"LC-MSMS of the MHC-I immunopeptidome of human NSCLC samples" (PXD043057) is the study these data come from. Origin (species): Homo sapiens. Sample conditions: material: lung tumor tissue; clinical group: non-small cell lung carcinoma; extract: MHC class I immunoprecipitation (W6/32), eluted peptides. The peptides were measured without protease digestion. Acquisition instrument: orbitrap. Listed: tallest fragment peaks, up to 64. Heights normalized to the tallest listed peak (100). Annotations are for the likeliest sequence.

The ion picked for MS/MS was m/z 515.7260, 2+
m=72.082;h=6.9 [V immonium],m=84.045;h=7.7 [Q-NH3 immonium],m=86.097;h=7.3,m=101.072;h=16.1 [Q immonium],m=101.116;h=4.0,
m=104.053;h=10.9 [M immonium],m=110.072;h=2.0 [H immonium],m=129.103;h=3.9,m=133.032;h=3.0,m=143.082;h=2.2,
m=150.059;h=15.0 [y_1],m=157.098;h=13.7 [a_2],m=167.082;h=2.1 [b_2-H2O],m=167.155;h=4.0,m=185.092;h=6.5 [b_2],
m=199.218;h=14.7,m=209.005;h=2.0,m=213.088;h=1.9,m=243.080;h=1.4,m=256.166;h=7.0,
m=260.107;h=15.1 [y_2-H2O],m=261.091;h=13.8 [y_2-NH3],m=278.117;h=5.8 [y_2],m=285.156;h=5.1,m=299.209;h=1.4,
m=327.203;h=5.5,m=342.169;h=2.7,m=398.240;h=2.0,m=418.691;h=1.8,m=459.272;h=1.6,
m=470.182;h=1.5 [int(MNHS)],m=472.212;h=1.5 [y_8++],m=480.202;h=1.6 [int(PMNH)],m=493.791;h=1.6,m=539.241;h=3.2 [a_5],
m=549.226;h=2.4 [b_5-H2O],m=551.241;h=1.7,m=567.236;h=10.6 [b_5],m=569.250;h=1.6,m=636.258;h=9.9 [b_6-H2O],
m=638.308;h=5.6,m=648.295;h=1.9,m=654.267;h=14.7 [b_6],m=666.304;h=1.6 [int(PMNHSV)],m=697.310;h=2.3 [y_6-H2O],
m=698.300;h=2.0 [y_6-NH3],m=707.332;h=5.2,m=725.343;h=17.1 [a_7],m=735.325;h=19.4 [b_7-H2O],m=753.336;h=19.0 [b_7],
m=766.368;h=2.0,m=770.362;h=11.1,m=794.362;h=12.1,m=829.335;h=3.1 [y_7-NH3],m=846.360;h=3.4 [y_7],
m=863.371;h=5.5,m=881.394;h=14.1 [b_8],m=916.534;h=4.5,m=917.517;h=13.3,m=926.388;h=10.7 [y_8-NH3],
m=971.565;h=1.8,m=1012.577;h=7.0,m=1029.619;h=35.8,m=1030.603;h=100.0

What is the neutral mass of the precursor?
Neutral mass: 1029.437 Da; formula: (m/z − 1.00728) × 2.

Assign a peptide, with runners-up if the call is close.
SPMNHSVQM (almost certain)

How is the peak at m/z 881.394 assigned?
Ion: b_8. m/z: 881.394. Corresponds to the first 8 residues (SPMNHSVQ), charge 1+.

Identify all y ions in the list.
y1, y2, y7 and y8.

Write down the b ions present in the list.
b2, b5, b6, b7 and b8.